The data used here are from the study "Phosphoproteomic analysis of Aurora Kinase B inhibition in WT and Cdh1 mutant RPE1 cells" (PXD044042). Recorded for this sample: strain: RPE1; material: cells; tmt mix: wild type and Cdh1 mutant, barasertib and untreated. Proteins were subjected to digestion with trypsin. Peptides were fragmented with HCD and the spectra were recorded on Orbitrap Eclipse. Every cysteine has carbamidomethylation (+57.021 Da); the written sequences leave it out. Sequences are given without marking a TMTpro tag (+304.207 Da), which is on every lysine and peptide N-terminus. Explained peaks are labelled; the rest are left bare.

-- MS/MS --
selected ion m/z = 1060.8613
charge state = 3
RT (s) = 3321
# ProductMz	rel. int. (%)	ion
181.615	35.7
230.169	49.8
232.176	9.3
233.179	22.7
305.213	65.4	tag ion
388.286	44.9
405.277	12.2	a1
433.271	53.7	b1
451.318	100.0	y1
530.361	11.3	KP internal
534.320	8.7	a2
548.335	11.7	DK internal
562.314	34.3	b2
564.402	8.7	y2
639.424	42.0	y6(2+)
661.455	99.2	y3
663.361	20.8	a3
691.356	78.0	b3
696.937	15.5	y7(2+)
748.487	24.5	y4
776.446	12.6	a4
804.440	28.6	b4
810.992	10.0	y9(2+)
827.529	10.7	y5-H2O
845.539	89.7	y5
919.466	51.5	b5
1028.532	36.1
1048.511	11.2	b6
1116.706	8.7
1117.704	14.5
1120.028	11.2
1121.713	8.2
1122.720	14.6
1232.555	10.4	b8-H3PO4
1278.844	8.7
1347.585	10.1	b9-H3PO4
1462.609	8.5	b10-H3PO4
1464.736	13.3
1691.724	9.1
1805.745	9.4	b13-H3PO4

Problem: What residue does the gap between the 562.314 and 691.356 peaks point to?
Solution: Between the peaks lies a gap of 129.042, matching glutamate (E), for which the residue mass is 129.043.

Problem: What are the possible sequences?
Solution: QEEIDES[Phospho]DDDLDDKPSPIK (0.99)

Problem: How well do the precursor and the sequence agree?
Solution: Using the theoretical m/z of 1060.8600, one obtains an error of +1.3 ppm.